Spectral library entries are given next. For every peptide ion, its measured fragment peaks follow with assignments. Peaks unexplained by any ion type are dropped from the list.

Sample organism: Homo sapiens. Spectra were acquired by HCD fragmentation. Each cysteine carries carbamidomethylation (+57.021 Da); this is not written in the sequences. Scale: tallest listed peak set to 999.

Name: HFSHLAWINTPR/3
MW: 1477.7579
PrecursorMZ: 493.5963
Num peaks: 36
110.072 373 H immonium
120.082 184 F immonium
159.093 662 W immonium
175.120 85 y1
255.118 443 b4 2+
255.147 316 y2-NH3
257.141 133 a2
258.126 92 AW internal
272.175 248 y2
285.136 290 b2
311.660 580 b5 2+
338.185 79 SHL internal
347.179 437 b6 2+
354.159 88 b3-H2O
372.169 131 b3
373.222 131 y3
385.206 47 y6-NH3 2+
409.222 95 SHLA internal
440.219 181 b7 2+
469.253 103 y4-H2O
470.242 89 y4-NH3
481.233 181 a4
487.266 949 y4
491.217 234 b4-H2O
509.229 999 b4
554.307 91 y9 2+
583.324 43 y5-NH3
594.318 91 a5
600.353 781 y5
622.318 101 b5
665.352 93 a6
693.351 451 b6
786.429 981 y6
857.466 651 y7
879.435 75 b7
970.556 94 y8
Assignment confidence: 99%

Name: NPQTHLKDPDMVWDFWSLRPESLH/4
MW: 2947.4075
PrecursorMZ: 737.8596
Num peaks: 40
110.072 696 H immonium
120.081 837 F immonium
156.077 999 y1
159.092 313 W immonium
185.092 113 DP-CO internal
195.075 92 b2-NH3
212.103 74 b2
213.087 450 DP internal
226.119 138 PQ internal
239.114 106 TH internal
251.151 121 y2-H2O
269.162 71 y2
302.114 169 WD internal
322.151 64 b3-H2O
323.134 81 b3-NH3
328.114 194 DPD internal
340.163 60 b3
344.128 222 PDM internal
352.199 87 THL internal
356.194 95 y3
443.195 78 PDMV internal
561.247 64 b5-NH3
562.797 63 y9 2+
577.311 146 PQTHL internal
582.289 251 y5
636.334 178 y10 2+
674.324 70 b6-NH3
691.352 133 b6
693.846 102 y11 2+
786.885 174 y12 2+
851.476 82 y7
916.467 60 b8-H2O
934.474 63 b8
938.506 266 y8
1124.588 176 y9
1271.660 109 y10
1386.678 86 y11
1387.680 89 y11 M+1
1417.694 95 y23 2+
1572.759 69 y12
Assignment confidence: 99%

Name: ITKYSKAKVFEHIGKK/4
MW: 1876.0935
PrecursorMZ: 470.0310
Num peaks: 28
110.072 142 H immonium
120.081 62 F immonium
129.103 999 y1-H2O
130.086 109 y1-NH3
136.076 85 Y immonium
147.113 133 y1
187.144 124 a2
215.139 57 b2
299.207 23 AKV internal
314.218 18 y3-H2O
332.231 89 y3
379.200 12 KYS internal
393.215 41 TKY internal
414.176 18 FEH internal
415.269 15 SKAK internal
427.305 20 y4-H2O
436.268 23 HIGK internal
445.313 62 y4
450.236 23 YSKA internal
507.291 13 KYSK internal
527.264 20 FEHI internal
578.854 14 y10 2+
582.374 39 y5
677.406 22 y12-H2O 2+
711.417 40 y6
767.946 56 y13 2+
858.486 43 y7
957.545 20 y8
Assignment confidence: 99%